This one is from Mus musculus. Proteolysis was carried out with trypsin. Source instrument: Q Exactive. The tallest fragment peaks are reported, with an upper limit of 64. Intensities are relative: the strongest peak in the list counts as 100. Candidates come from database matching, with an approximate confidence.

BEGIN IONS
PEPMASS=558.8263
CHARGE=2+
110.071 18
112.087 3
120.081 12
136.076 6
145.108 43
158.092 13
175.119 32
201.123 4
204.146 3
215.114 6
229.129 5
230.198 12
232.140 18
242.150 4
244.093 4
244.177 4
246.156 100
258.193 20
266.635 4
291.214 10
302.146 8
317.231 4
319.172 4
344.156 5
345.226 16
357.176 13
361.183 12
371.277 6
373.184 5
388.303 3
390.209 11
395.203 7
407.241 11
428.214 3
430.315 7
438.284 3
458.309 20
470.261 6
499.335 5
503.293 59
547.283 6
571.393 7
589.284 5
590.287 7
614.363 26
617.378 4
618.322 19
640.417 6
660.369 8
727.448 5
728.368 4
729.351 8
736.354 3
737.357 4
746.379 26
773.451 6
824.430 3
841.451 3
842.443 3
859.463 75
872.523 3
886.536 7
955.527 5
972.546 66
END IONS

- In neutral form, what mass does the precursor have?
  1115.638 Da = 2 × (m/z − 1.00728).

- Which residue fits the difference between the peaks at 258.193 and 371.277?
  The residue mass of leucine or isoleucine (L/I) is 113.084, which matches the gap of 113.084.

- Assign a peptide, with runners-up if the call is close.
  [iTRAQ4plex]-ILQDIASGR 99%

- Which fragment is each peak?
  imm. R-NH3 at 112.09; tag ion at 145.11; y1-NH3 at 158.09; y1 at 175.12; y2-NH3 at 215.11; a1 at 230.20; y2 at 232.14; LQ internal at 242.15; QD internal at 244.09; b1 at 258.19; y3-NH3 at 302.15; y3 at 319.17; LQD internal at 357.18; b2 at 371.28; y4-NH3 at 373.18; y4 at 390.21; QDIA internal at 428.21; LQDI internal at 470.26; b3 at 499.34; y5 at 503.29; b4 at 614.36; y6 at 618.32; b5 at 727.45; y7-H2O at 728.37; y7-NH3 at 729.35; y7 at 746.38; y8-H2O at 841.45; y8-NH3 at 842.44; y8 at 859.46